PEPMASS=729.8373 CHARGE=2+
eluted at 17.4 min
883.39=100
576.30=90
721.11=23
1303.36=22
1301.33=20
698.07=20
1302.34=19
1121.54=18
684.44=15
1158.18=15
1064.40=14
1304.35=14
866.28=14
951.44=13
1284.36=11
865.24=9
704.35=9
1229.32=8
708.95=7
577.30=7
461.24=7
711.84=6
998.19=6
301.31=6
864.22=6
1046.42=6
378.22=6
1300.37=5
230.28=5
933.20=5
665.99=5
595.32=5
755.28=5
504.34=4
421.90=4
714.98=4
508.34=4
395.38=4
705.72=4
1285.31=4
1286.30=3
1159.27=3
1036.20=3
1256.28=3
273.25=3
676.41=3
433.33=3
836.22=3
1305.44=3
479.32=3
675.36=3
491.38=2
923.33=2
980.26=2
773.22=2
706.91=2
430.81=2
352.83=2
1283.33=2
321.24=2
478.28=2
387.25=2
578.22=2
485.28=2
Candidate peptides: {"(tmt)-AC(cam)DQC(cam)SLGYR": "99%"}
Mods: a TMT 6/10/11-plex tag on the N-terminus, carbamidomethylation on C2 and carbamidomethylation on C5 | Monoisotopic mass: 1457.6594 Da | Precursor mass error: +0.4 ppm | Share of listed intensity explained: 60% | Bond coverage: 9 of 9 | Measured neutral mass: 1457.660 Da | Order not fixed by the main ion series: none
Fragment ions: 883.39 y7, 576.30 b3, 721.11 p-H2O++, 1121.54 b8, 1158.18 y9, 1064.40 b7, 866.28 y7-NH3, 951.44 b6, 1284.36 b9, 704.35 b4, 461.24 b2, 301.31 b1, 864.22 b5, 1046.42 b7-H2O, 595.32 y5, 755.28 y6, 508.34 y4, 395.38 y3, 1285.31 b9 iso1, 1159.27 y9 iso1, 273.25 a1, 676.41 a4, 321.24 y2-NH3

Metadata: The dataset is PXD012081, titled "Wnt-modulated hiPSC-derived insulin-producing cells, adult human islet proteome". Organism(s): Homo sapiens. The study tests whether modulating Wnt signalling (WNT3A, WNT4, WNT5A, WNT5B, WNT5A plus WNT5B, or the tankyrase inhibitor G007-LK) helps hiPSC-derived stage 7 insulin-producing cells mature toward adult human islets. Cells from three hiPSC lines at stages S6, S7 day 7, S7 day 14 and Wnt-modulated S7 cells, together with pooled adult human islets, were compared by TMT 11-plex global proteomics. Each LC-MS run is one basic-pH fraction of a multiplexed pool, so each run holds all conditions. The protease here was trypsin. Fragment spectra were generated by CID and measured on Orbitrap Fusion. The fragment scans are low resolution (about ±0.5 m/z).